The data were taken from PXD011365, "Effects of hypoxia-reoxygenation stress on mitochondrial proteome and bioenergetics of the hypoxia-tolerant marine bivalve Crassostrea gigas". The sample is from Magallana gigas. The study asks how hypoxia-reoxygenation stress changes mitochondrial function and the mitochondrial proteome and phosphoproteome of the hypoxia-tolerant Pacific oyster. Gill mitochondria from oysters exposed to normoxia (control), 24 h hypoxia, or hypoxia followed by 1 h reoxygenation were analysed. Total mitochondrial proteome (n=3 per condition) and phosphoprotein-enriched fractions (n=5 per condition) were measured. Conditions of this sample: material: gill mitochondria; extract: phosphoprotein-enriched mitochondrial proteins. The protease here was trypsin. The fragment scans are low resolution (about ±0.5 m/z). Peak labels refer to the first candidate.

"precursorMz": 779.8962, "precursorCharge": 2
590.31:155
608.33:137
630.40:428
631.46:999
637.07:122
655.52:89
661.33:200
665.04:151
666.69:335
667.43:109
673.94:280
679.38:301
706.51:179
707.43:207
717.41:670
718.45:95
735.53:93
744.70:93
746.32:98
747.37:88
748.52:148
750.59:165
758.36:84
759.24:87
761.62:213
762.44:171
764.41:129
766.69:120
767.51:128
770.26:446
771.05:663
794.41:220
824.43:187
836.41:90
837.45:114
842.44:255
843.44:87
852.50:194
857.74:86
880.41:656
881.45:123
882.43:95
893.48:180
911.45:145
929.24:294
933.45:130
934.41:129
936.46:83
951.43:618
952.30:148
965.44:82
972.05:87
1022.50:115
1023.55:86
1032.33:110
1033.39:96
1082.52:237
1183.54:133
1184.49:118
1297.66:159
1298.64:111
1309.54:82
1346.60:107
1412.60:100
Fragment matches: 630.40 = y_6; 717.41 = y_7; 880.41 = y_8; 951.43 = y_9; 1082.52 = y_10; 1183.54 = y_11; 1346.60 = y_12; 673.94 = y_12^2+; 608.33 = b_5; 679.38 = b_6; 842.44 = b_7; 1412.60 = b_13; 933.45 = y_9-H2O; 590.31 = b_5-H2O; 661.33 = b_6-H2O; 824.43 = b_7-H2O; 911.45 = b_8-H2O; 771.05 = precursor-H2O^2+; 718.45 = y_7 isotope; 843.44 = b_7 isotope; 881.45 = y_8 isotope; 952.30 = y_9 isotope; 1184.49 = y_11 isotope
Peptide call: LVYTMAYSPDGTLK
Certainty: secure, 99%
Close rivals: -
Modifications: none; Molecular formula: C71H111N15O22S; Intensity explained: 47%; Bonds covered: 8 of 13; Observed mass: 1557.778 Da; Order not fixed by the main ion series: L1-V2, P9-L13